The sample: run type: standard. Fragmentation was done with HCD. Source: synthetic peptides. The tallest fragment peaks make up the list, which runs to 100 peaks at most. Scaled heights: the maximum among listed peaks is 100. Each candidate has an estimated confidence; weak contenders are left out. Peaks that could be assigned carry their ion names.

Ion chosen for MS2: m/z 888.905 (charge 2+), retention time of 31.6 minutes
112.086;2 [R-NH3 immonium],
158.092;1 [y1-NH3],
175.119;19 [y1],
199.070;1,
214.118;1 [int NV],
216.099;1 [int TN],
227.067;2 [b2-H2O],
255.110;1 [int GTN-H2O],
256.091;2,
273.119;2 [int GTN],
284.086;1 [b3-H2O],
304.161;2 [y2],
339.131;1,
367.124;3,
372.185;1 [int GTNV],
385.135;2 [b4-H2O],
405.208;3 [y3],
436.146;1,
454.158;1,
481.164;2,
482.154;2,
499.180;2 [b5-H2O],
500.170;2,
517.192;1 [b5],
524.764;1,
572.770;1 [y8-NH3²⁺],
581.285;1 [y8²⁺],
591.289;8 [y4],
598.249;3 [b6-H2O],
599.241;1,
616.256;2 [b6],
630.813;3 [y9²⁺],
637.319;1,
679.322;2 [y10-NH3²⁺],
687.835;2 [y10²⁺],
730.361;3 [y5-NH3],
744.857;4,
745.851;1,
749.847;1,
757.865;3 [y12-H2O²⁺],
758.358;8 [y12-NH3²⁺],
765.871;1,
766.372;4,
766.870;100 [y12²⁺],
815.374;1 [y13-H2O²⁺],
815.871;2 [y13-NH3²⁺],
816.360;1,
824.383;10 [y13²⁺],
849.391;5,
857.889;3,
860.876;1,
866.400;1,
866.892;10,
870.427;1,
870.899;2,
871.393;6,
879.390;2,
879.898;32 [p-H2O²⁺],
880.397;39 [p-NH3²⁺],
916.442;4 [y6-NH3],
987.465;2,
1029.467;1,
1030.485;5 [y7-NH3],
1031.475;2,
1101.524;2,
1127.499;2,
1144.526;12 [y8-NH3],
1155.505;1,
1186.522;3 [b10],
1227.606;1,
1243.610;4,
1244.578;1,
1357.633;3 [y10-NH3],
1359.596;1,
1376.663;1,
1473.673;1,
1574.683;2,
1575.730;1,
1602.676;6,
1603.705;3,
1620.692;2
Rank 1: EDGTNVNNWRWTER 0.99
Elemental formula: C75H109N25O26 | Bonds covered: 9 of 13